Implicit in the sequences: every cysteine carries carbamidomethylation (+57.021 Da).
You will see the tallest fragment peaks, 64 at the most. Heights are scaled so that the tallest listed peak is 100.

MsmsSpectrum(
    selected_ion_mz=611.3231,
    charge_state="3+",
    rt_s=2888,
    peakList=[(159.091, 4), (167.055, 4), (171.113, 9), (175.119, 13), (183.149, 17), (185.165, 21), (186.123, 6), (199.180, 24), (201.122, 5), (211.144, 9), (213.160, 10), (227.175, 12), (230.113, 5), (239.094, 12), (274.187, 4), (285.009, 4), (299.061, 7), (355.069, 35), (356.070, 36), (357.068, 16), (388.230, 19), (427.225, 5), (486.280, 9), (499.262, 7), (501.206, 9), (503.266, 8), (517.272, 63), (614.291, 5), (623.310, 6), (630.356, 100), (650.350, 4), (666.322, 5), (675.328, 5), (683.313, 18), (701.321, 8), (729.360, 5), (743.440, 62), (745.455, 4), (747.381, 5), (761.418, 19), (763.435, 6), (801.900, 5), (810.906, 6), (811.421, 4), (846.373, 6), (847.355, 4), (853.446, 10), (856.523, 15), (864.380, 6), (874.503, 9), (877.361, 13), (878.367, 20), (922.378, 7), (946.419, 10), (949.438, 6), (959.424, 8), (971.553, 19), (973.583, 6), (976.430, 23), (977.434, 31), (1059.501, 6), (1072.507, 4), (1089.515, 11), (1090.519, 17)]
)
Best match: LVASLPEGGVLLLENVR + an iron(III) ion in place of three protons (+52.911 Da) (site open)
Confidence in the match: high
Neutral mass: 1830.947 Da
Identified fragments: int(VA) at 171.113, y1 at 175.119, int(LP-CO) at 183.149, a2 at 185.165, int(LL-CO) at 199.180, int(SL) at 201.122, int(LP) at 211.144, b2 at 213.160, int(LL) at 227.175, y2 at 274.187, y3 at 388.230, y4-H2O at 499.262, y4 at 517.272, y5 at 630.356, y6 at 743.440, y7 at 856.523, b9 at 877.361, b10 at 976.430, b11 at 1089.515

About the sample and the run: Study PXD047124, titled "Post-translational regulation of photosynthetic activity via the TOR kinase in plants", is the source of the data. Source species: Nicotiana benthamiana. Proteolysis: trypsin. Fragmentation: HCD; instrument: Q Exactive.